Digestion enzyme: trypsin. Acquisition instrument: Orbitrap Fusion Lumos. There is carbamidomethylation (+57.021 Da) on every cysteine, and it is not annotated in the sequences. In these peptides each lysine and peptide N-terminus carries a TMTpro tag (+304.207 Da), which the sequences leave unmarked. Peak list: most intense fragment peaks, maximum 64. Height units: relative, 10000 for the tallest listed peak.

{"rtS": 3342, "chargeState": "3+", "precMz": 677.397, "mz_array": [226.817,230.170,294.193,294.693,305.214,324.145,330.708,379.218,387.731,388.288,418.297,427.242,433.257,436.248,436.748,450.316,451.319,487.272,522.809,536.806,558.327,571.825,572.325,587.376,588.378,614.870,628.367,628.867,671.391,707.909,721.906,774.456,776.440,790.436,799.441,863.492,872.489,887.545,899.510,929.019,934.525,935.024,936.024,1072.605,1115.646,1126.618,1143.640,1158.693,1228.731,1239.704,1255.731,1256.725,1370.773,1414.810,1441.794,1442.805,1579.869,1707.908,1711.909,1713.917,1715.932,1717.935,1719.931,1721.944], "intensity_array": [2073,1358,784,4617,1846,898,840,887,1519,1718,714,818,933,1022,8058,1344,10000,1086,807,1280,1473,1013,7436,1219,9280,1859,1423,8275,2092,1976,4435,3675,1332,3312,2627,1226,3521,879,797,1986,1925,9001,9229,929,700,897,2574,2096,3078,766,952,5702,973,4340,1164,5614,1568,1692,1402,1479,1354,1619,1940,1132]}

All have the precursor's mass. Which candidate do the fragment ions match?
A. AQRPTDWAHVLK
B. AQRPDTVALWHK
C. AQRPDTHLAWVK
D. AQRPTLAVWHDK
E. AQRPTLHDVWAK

B

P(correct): 99%
Matched peaks:
| m/z | ion |
|---|---|
| 451.319 | y1 |
| 588.378 | y2 |
| 294.693 | y2++ |
| 774.456 | y3 |
| 387.731 | y3++ |
| 887.545 | y4 |
| 1158.693 | y7 |
| 1370.773 | y9 |
| 330.708 | b3++ |
| 872.489 | b5 |
| 436.748 | b5++ |
| 487.272 | b6++ |
| 1072.605 | b7 |
| 536.806 | b7++ |
| 1143.640 | b8 |
| 572.325 | b8++ |
| 1256.725 | b9 |
| 628.867 | b9++ |
| 1442.805 | b10 |
| 721.906 | b10++ |
| 1579.869 | b11 |
| 790.436 | b11++ |
| 379.218 | y3-NH3++ |
| 1126.618 | b8-NH3 |
| 1239.704 | b9-NH3 |
| 1115.646 | a8 |
| 1228.731 | a9 |
| 1414.810 | a10 |
| 671.391 | p-H2O+++ |
| 324.145 | int. WH |
| 305.214 | whole tag |